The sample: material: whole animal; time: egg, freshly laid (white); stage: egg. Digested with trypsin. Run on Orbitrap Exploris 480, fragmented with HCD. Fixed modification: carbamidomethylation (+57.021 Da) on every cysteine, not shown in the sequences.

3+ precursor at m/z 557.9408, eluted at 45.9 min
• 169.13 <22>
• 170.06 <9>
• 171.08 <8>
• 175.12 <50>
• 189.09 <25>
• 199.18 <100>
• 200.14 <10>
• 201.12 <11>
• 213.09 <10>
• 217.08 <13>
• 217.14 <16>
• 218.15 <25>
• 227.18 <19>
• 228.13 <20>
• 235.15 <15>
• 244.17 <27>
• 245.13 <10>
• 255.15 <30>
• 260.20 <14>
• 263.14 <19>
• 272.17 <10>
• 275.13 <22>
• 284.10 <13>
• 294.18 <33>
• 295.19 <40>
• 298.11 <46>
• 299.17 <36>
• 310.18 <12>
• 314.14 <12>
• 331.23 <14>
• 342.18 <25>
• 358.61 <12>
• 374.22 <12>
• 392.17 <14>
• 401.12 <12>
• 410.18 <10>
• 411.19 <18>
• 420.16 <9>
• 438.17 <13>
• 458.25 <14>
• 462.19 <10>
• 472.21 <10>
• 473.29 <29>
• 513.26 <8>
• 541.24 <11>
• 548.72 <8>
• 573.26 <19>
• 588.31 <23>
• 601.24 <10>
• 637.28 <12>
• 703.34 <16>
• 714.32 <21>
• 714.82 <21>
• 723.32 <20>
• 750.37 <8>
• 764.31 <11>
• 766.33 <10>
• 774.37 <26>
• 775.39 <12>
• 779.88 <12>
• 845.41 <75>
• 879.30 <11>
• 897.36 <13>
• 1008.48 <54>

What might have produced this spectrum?
  LIEGNHYAADDVAQR (secure, 99%)

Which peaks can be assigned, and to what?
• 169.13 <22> ?
• 170.06 <9> ?
• 171.08 <8> ?
• 175.12 <50> y1
• 189.09 <25> ?
• 199.18 <100> a2
• 200.14 <10> ?
• 201.12 <11> ?
• 213.09 <10> ?
• 217.08 <13> ?
• 217.14 <16> ?
• 218.15 <25> ?
• 227.18 <19> b2
• 228.13 <20> ?
• 235.15 <15> ?
• 244.17 <27> ?
• 245.13 <10> ?
• 255.15 <30> ?
• 260.20 <14> ?
• 263.14 <19> ?
• 272.17 <10> ?
• 275.13 <22> ?
• 284.10 <13> ?
• 294.18 <33> ?
• 295.19 <40> ?
• 298.11 <46> ?
• 299.17 <36> int(VAQ)
• 310.18 <12> ?
• 314.14 <12> ?
• 331.23 <14> ?
• 342.18 <25> ?
• 358.61 <12> ?
• 374.22 <12> y3
• 392.17 <14> ?
• 401.12 <12> ?
• 410.18 <10> ?
• 411.19 <18> ?
• 420.16 <9> ?
• 438.17 <13> int(EGNH)
• 458.25 <14> ?
• 462.19 <10> ?
• 472.21 <10> ?
• 473.29 <29> y4
• 513.26 <8> ?
• 541.24 <11> ?
• 548.72 <8> ?
• 573.26 <19> ?
• 588.31 <23> y5
• 601.24 <10> ?
• 637.28 <12> ?
• 703.34 <16> y6
• 714.32 <21> y13-H2O^2
• 714.82 <21> y13-NH3^2
• 723.32 <20> y13^2
• 750.37 <8> ?
• 764.31 <11> ?
• 766.33 <10> ?
• 774.37 <26> y7
• 775.39 <12> ?
• 779.88 <12> ?
• 845.41 <75> y8
• 879.30 <11> ?
• 897.36 <13> ?
• 1008.48 <54> y9

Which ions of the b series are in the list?
b2.

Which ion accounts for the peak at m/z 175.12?
Peak m/z 175.12 -> y1: the last residue (R), charge 1+.

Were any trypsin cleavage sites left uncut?
None present.

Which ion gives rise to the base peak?
The signal at m/z 199.18 corresponds to a2, namely the first 2 residues (LI), charge 1+, minus CO.